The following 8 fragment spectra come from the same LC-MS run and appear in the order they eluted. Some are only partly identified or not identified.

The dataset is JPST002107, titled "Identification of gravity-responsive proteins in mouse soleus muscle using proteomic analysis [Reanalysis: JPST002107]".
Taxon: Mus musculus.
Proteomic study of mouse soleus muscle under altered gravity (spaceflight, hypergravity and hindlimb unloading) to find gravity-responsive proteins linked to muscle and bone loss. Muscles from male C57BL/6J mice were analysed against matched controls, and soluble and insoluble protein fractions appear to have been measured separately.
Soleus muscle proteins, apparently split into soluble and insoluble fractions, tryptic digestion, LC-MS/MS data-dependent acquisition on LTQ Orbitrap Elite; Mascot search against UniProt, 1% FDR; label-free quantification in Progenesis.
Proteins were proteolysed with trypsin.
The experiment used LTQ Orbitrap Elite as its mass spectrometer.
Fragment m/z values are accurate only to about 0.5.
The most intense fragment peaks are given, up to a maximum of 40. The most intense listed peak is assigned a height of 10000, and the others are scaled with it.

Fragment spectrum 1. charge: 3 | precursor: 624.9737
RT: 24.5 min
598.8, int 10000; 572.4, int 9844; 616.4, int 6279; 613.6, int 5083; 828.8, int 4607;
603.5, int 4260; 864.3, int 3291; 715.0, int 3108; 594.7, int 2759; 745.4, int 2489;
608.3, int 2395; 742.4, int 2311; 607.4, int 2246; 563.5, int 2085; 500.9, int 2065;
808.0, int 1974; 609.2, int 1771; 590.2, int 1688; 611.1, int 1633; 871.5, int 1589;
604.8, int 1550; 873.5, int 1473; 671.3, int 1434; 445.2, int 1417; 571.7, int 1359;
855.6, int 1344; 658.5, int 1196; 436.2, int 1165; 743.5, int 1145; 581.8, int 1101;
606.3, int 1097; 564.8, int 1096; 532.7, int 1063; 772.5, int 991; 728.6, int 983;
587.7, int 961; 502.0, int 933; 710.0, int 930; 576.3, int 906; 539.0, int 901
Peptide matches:
#1 [+57.0215]-RQAEEAEEQSNVNLAK (45%)
#2 RQAEE[+57.0215]AEEQSNVNLAK (10%)
#3 RQAE[+57.0215]EAEEQSNVNLAK (10%)
Identified fragments for the leading candidate:
598.8, int 10000 "none"; 572.4, int 9844 "none"; 616.4, int 6279 "none"; 613.6, int 5083 "none"; 828.8, int 4607 "b14(2+)";
603.5, int 4260 "none"; 864.3, int 3291 "b15(2+)"; 715.0, int 3108 "b12(2+)"; 594.7, int 2759 "none"; 745.4, int 2489 "y7";
608.3, int 2395 "b10(2+)"; 742.4, int 2311 "b6"; 607.4, int 2246 "none"; 563.5, int 2085 "none"; 500.9, int 2065 "b8(2+)";
808.0, int 1974 "none"; 609.2, int 1771 "none"; 590.2, int 1688 "none"; 611.1, int 1633 "none"; 871.5, int 1589 "b7";
604.8, int 1550 "none"; 873.5, int 1473 "y8"; 671.3, int 1434 "b5"; 445.2, int 1417 "y4"; 571.7, int 1359 "none";
855.6, int 1344 "none"; 658.5, int 1196 "y6"; 436.2, int 1165 "b7(2+)"; 743.5, int 1145 "b6 iso1"; 581.8, int 1101 "none";
606.3, int 1097 "none"; 564.8, int 1096 "b9(2+)"; 532.7, int 1063 "none"; 772.5, int 991 "none"; 728.6, int 983 "none";
587.7, int 961 "none"; 502.0, int 933 "none"; 710.0, int 930 "none"; 576.3, int 906 "none"; 539.0, int 901 "none"

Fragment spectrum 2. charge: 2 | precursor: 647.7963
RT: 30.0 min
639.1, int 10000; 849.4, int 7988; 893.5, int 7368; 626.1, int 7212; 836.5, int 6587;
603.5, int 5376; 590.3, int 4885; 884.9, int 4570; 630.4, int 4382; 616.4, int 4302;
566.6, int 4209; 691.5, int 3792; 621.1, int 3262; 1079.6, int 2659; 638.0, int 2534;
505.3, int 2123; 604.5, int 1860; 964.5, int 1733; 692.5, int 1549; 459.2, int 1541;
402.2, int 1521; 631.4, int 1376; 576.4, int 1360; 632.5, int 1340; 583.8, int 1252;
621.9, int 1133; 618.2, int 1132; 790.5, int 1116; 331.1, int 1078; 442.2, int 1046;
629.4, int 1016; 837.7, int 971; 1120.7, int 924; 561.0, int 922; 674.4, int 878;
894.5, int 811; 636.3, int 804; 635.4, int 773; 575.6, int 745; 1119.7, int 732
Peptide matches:
#1 [+57.0215]-ASDAGPYAC[+57.0215]VAR (65%)
#2 ASD[+57.0215]AGPYAC[+57.0215]VAR (5%)
Identified fragments for the leading candidate:
639.1, int 10000 "precursor-H2O(2+)"; 849.4, int 7988 "none"; 893.5, int 7368 "y8"; 626.1, int 7212 "none"; 836.5, int 6587 "y7";
603.5, int 5376 "none"; 590.3, int 4885 "none"; 884.9, int 4570 "none"; 630.4, int 4382 "none"; 616.4, int 4302 "none";
566.6, int 4209 "none"; 691.5, int 3792 "none"; 621.1, int 3262 "none"; 1079.6, int 2659 "y10"; 638.0, int 2534 "none";
505.3, int 2123 "y4"; 604.5, int 1860 "none"; 964.5, int 1733 "y9"; 692.5, int 1549 "none"; 459.2, int 1541 "b5";
402.2, int 1521 "b4"; 631.4, int 1376 "none"; 576.4, int 1360 "y5"; 632.5, int 1340 "none"; 583.8, int 1252 "y11(2+)";
621.9, int 1133 "none"; 618.2, int 1132 "none"; 790.5, int 1116 "b8"; 331.1, int 1078 "b3"; 442.2, int 1046 "b5-NH3";
629.4, int 1016 "none"; 837.7, int 971 "y7 iso1"; 1120.7, int 924 "none"; 561.0, int 922 "none"; 674.4, int 878 "none";
894.5, int 811 "y8 iso1"; 636.3, int 804 "none"; 635.4, int 773 "none"; 575.6, int 745 "none"; 1119.7, int 732 "none"

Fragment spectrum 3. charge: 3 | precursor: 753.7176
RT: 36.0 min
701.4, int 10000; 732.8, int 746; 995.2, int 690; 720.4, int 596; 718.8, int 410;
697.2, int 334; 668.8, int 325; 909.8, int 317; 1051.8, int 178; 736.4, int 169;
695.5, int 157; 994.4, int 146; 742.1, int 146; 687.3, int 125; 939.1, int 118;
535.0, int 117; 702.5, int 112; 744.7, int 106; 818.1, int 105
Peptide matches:
#1 TGP[+15.9949]P[+15.9949]GPSGIAGPP[+15.9949]GPP[+15.9949]GAAGKEGIR (25%)
#2 TGPP[+15.9949]GP[+15.9949]SGIAGPP[+15.9949]GPP[+15.9949]GAAGKEGIR (5%)
Identified fragments for the leading candidate:
701.4, int 10000 "b16(2+)"; 732.8, int 746 "y16(2+)"; 995.2, int 690 "none"; 720.4, int 596 "none"; 718.8, int 410 "none";
697.2, int 334 "y15(2+)"; 668.8, int 325 "y14(2+)"; 909.8, int 317 "y20(2+)"; 1051.8, int 178 "none"; 736.4, int 169 "none";
695.5, int 157 "none"; 994.4, int 146 "none"; 742.1, int 146 "none"; 687.3, int 125 "none"; 939.1, int 118 "none";
535.0, int 117 "none"; 702.5, int 112 "none"; 744.7, int 106 "none"; 818.1, int 105 "none"

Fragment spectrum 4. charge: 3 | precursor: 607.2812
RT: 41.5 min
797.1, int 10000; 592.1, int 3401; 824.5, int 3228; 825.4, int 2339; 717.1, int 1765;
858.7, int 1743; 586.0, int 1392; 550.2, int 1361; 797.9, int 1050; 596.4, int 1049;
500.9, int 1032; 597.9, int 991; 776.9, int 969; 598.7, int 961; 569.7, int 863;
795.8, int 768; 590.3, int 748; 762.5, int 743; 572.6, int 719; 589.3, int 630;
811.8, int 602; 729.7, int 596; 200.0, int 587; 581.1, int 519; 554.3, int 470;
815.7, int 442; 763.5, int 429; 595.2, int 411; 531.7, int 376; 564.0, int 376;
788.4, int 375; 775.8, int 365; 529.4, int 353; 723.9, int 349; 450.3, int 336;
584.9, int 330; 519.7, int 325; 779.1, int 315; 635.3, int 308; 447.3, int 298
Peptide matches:
#1 NIC[+57.0215]YVITH[+57.0215]GDAKDQE (45%)
#2 NIC[+57.0215]YVITHGD[+57.0215]AKDQE (20%)
Identified fragments for the leading candidate:
797.1, int 10000 "y13(2+)"; 592.1, int 3401 "none"; 824.5, int 3228 "none"; 825.4, int 2339 "none"; 717.1, int 1765 "y12(2+)";
858.7, int 1743 "none"; 586.0, int 1392 "y10(2+)"; 550.2, int 1361 "none"; 797.9, int 1050 "none"; 596.4, int 1049 "none";
500.9, int 1032 "none"; 597.9, int 991 "none"; 776.9, int 969 "none"; 598.7, int 961 "none"; 569.7, int 863 "none";
795.8, int 768 "none"; 590.3, int 748 "y5"; 762.5, int 743 "none"; 572.6, int 719 "none"; 589.3, int 630 "none";
811.8, int 602 "none"; 729.7, int 596 "none"; 200.0, int 587 "none"; 581.1, int 519 "none"; 554.3, int 470 "none";
815.7, int 442 "none"; 763.5, int 429 "none"; 595.2, int 411 "none"; 531.7, int 376 "none"; 564.0, int 376 "none";
788.4, int 375 "none"; 775.8, int 365 "none"; 529.4, int 353 "y9(2+)"; 723.9, int 349 "none"; 450.3, int 336 "none";
584.9, int 330 "none"; 519.7, int 325 "none"; 779.1, int 315 "none"; 635.3, int 308 "y11(2+)"; 447.3, int 298 "none"

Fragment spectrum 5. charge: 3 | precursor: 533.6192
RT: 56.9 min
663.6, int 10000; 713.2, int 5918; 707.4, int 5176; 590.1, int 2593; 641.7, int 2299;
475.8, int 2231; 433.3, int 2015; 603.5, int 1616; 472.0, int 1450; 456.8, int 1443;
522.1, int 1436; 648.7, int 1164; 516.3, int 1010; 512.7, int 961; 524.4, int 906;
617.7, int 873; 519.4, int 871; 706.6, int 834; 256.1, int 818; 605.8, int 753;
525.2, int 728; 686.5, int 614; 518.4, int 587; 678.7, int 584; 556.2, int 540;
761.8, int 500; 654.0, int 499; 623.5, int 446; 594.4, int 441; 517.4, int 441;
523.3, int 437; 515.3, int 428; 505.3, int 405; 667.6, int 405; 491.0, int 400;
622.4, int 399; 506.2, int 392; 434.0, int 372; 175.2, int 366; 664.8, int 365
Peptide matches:
#1 SSVFVVDAK[+57.0215]ESFVK (15%)
#2 SSVFVVDAKE[+57.0215]SFVK (15%)
#3 SSVFVVDAKESFVK[+57.0215] (5%)
Identified fragments for the leading candidate:
663.6, int 10000 "y11(2+)"; 713.2, int 5918 "y12(2+)"; 707.4, int 5176 "none"; 590.1, int 2593 "y10(2+)"; 641.7, int 2299 "none";
475.8, int 2231 "y12(3+)"; 433.3, int 2015 "y7(2+)"; 603.5, int 1616 "none"; 472.0, int 1450 "none"; 456.8, int 1443 "none";
522.1, int 1436 "none"; 648.7, int 1164 "none"; 516.3, int 1010 "none"; 512.7, int 961 "none"; 524.4, int 906 "none";
617.7, int 873 "none"; 519.4, int 871 "none"; 706.6, int 834 "none"; 256.1, int 818 "b3-H2O"; 605.8, int 753 "none";
525.2, int 728 "none"; 686.5, int 614 "none"; 518.4, int 587 "none"; 678.7, int 584 "none"; 556.2, int 540 "none";
761.8, int 500 "none"; 654.0, int 499 "none"; 623.5, int 446 "none"; 594.4, int 441 "none"; 517.4, int 441 "none";
523.3, int 437 "none"; 515.3, int 428 "none"; 505.3, int 405 "none"; 667.6, int 405 "none"; 491.0, int 400 "y8(2+)";
622.4, int 399 "none"; 506.2, int 392 "none"; 434.0, int 372 "none"; 175.2, int 366 "b2"; 664.8, int 365 "none"

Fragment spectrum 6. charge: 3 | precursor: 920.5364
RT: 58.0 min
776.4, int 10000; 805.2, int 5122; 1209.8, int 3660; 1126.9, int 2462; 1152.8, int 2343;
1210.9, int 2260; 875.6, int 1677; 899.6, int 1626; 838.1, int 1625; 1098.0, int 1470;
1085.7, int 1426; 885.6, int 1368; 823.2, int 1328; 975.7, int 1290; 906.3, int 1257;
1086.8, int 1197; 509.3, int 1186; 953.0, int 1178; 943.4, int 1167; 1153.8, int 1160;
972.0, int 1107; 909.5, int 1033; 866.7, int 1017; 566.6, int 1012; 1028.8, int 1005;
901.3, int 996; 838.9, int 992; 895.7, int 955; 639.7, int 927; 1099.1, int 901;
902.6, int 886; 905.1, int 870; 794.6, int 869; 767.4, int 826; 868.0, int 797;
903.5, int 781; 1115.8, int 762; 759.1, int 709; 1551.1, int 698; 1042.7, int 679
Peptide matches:
#1 [+57.0215]-SKRPIPISTTAPPIQSPLPVIPHQK (15%)
#2 SK[+57.0215]RPIPISTTAPPIQSPLPVIPHQK (15%)
Identified fragments for the leading candidate:
776.4, int 10000 "y14(2+)"; 805.2, int 5122 "none"; 1209.8, int 3660 "b11"; 1126.9, int 2462 "none"; 1152.8, int 2343 "none";
1210.9, int 2260 "b11 iso1"; 875.6, int 1677 "none"; 899.6, int 1626 "none"; 838.1, int 1625 "none"; 1098.0, int 1470 "none";
1085.7, int 1426 "none"; 885.6, int 1368 "none"; 823.2, int 1328 "b15(2+)"; 975.7, int 1290 "none"; 906.3, int 1257 "b17-H2O(2+)";
1086.8, int 1197 "none"; 509.3, int 1186 "y4"; 953.0, int 1178 "none"; 943.4, int 1167 "none"; 1153.8, int 1160 "none";
972.0, int 1107 "b18(2+)"; 909.5, int 1033 "none"; 866.7, int 1017 "b16(2+)"; 566.6, int 1012 "none"; 1028.8, int 1005 "y9";
901.3, int 996 "none"; 838.9, int 992 "none"; 895.7, int 955 "none"; 639.7, int 927 "b5"; 1099.1, int 901 "none";
902.6, int 886 "none"; 905.1, int 870 "none"; 794.6, int 869 "none"; 767.4, int 826 "none"; 868.0, int 797 "none";
903.5, int 781 "none"; 1115.8, int 762 "y10"; 759.1, int 709 "b14(2+)"; 1551.1, int 698 "y14"; 1042.7, int 679 "none"

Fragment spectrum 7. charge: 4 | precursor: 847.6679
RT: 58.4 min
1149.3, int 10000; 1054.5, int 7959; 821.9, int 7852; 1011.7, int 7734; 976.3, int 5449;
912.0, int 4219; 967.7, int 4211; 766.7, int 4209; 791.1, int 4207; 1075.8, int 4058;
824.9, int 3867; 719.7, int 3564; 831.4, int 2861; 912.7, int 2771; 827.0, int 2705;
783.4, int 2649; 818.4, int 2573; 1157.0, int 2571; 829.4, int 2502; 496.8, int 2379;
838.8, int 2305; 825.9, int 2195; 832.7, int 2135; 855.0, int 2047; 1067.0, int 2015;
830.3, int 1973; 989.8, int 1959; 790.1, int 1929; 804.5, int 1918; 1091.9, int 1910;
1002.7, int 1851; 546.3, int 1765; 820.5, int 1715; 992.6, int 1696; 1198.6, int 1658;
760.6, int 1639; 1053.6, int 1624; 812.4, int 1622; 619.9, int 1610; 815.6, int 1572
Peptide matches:
#1 RLLGPQNAAAVFQAQNSDVQDSPQHN[+0.9840]PEQAR (35%)
#2 RLLGPQNAAAVFQAQNSDVQ[+0.9840]DSPQHNPEQAR (15%)
#3 RLLGPQNAAAVFQAQNSDVQDSPQ[+0.9840]HNPEQAR (15%)
#4 RLLGPQNAAAVFQAQNSDVQDSPQHNPEQ[+0.9840]AR (15%)
Identified fragments for the leading candidate:
1149.3, int 10000 "y20(2+)"; 1054.5, int 7959 "none"; 821.9, int 7852 "none"; 1011.7, int 7734 "y18(2+)"; 976.3, int 5449 "y17(2+)";
912.0, int 4219 "y16(2+)"; 967.7, int 4211 "none"; 766.7, int 4209 "y20(3+)"; 791.1, int 4207 "none"; 1075.8, int 4058 "y19(2+)";
824.9, int 3867 "none"; 719.7, int 3564 "b14(2+)"; 831.4, int 2861 "b16-H2O(2+)"; 912.7, int 2771 "none"; 827.0, int 2705 "none";
783.4, int 2649 "b15(2+)"; 818.4, int 2573 "none"; 1157.0, int 2571 "none"; 829.4, int 2502 "none"; 496.8, int 2379 "b10(2+)";
838.8, int 2305 "none"; 825.9, int 2195 "none"; 832.7, int 2135 "none"; 855.0, int 2047 "y15(2+)"; 1067.0, int 2015 "none";
830.3, int 1973 "none"; 989.8, int 1959 "none"; 790.1, int 1929 "none"; 804.5, int 1918 "none"; 1091.9, int 1910 "none";
1002.7, int 1851 "y28(3+) or y18-H2O(2+)"; 546.3, int 1765 "b11(2+)"; 820.5, int 1715 "none"; 992.6, int 1696 "b10"; 1198.6, int 1658 "y21(2+)";
760.6, int 1639 "none"; 1053.6, int 1624 "none"; 812.4, int 1622 "none"; 619.9, int 1610 "b12(2+)"; 815.6, int 1572 "none"

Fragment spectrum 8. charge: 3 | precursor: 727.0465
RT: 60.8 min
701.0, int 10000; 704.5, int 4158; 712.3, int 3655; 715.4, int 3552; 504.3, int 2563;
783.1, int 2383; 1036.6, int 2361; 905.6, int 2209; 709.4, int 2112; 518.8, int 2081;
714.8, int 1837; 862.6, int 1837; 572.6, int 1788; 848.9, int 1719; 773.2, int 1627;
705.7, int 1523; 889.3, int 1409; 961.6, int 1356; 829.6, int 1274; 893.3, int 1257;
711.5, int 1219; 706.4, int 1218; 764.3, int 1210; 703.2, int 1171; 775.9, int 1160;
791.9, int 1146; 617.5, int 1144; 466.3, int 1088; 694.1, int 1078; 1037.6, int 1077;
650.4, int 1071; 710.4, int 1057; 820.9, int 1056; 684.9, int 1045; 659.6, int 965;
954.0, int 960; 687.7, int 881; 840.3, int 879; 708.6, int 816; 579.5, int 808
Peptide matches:
#1 EQILLQK[+57.0215]DYESASLTEVR (30%)
#2 EQILLQKD[+57.0215]YESASLTEVR (20%)
#3 EQILLQKDYE[+57.0215]SASLTEVR (20%)
Identified fragments for the leading candidate:
701.0, int 10000 "none"; 704.5, int 4158 "y6"; 712.3, int 3655 "none"; 715.4, int 3552 "none"; 504.3, int 2563 "y4";
783.1, int 2383 "none"; 1036.6, int 2361 "none"; 905.6, int 2209 "none"; 709.4, int 2112 "none"; 518.8, int 2081 "none";
714.8, int 1837 "none"; 862.6, int 1837 "y8"; 572.6, int 1788 "none"; 848.9, int 1719 "y14(2+)"; 773.2, int 1627 "b13-H2O(2+)";
705.7, int 1523 "y6 iso1"; 889.3, int 1409 "b15(2+)"; 961.6, int 1356 "y16(2+)"; 829.6, int 1274 "none"; 893.3, int 1257 "none";
711.5, int 1219 "none"; 706.4, int 1218 "none"; 764.3, int 1210 "none"; 703.2, int 1171 "b11(2+)"; 775.9, int 1160 "none";
791.9, int 1146 "y13(2+)"; 617.5, int 1144 "y5"; 466.3, int 1088 "b4-H2O"; 694.1, int 1078 "b11-H2O(2+)"; 1037.6, int 1077 "none";
650.4, int 1071 "none"; 710.4, int 1057 "none"; 820.9, int 1056 "none"; 684.9, int 1045 "none"; 659.6, int 965 "b10(2+)";
954.0, int 960 "none"; 687.7, int 881 "none"; 840.3, int 879 "none"; 708.6, int 816 "b6-NH3"; 579.5, int 808 "b5-H2O"